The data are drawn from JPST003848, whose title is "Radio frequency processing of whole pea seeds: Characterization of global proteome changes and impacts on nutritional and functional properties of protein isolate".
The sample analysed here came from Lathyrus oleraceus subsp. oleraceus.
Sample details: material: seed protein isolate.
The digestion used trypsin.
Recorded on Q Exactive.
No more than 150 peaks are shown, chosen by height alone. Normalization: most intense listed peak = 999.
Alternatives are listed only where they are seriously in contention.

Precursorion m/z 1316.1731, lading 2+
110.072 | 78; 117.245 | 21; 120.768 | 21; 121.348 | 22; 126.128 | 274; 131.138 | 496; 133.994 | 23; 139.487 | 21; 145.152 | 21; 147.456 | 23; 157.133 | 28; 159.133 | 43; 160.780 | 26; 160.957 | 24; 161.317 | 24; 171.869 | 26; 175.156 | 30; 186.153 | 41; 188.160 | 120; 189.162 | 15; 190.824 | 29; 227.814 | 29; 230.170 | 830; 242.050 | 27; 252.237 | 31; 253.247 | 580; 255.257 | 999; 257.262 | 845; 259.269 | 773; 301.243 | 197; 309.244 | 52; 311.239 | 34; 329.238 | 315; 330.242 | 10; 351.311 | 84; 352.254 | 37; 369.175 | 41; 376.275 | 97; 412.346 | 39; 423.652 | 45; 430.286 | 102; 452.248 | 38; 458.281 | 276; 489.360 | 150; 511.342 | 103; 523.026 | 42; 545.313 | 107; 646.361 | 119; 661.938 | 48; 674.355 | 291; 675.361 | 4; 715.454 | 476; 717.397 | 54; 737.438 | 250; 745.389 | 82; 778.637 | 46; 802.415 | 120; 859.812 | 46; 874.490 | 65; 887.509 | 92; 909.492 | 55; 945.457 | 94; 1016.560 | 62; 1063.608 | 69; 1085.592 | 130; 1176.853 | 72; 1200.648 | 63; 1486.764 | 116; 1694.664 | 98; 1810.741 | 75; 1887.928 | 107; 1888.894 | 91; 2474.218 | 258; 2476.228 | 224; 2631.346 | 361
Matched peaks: H immonium = 110.072; tag reporter = 126.128; tag reporter = 131.138; whole tag = 230.170; a1 = 301.243; b1 = 329.238; b1+i = 330.242; y1 = 376.275; a2 = 430.286; b2 = 458.281; y2 = 489.360; b3 = 545.313; a4 = 646.361; b4 = 674.355; b4+i = 675.361; a5 = 717.397; y4 = 737.438; b5 = 745.389; b6 = 802.415; y5 = 874.490; y7 = 1085.592; y10 = 1486.764; prec = 2631.346
Candidate: [TMT6plex]-VESEAGLTETWNPNHPELK[TMT6plex] + a sodium ion in place of a proton (+21.982 Da) (site open)
Confidence: highly likely, 90%
Observed mass: 2630.332 Da